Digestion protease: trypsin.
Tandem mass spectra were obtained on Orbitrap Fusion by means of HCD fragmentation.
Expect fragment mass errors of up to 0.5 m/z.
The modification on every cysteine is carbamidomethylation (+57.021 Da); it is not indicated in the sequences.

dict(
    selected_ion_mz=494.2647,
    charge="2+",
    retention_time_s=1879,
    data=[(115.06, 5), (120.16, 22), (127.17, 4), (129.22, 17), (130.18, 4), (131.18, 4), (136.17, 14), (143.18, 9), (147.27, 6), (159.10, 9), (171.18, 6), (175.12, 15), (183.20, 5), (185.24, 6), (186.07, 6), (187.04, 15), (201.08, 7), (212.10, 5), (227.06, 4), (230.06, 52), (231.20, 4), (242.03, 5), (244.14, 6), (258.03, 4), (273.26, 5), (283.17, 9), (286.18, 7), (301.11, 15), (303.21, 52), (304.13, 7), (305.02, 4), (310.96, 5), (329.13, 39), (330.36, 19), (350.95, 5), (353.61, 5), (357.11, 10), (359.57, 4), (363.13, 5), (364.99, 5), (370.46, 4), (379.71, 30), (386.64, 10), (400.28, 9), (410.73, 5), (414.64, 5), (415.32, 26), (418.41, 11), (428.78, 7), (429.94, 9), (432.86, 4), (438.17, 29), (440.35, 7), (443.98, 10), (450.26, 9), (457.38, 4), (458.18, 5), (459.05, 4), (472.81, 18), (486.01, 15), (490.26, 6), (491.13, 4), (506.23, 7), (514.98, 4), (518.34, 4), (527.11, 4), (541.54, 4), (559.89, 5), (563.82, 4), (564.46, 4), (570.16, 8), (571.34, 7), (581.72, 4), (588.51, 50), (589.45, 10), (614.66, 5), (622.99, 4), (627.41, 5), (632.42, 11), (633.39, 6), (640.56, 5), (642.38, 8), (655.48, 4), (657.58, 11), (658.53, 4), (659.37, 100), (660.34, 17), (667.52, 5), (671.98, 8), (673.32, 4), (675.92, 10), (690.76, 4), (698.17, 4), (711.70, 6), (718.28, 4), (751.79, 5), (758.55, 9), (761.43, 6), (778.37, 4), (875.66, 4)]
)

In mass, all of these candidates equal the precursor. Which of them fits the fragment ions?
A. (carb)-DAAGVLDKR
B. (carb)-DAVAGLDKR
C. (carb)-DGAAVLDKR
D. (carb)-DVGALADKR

The answer is B. Compare the matched b and y ions: 11 for A, 15 for B, 9 for C and 9 for D.

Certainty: good
Annotation:
175.12,y1 +R
303.21,y2 +K
588.51,y5 +GLD
659.37,y6 +A
758.55,y7 +V
379.71,y7++
415.32,y8++ +A
159.10,b1 +(carb)-D
230.06,b2 +A
329.13,b3 +V
400.28,b4 +A
642.38,y6-NH3
212.10,b2-H2O
301.11,a3
589.45,y5 isotope
660.34,y6 isotope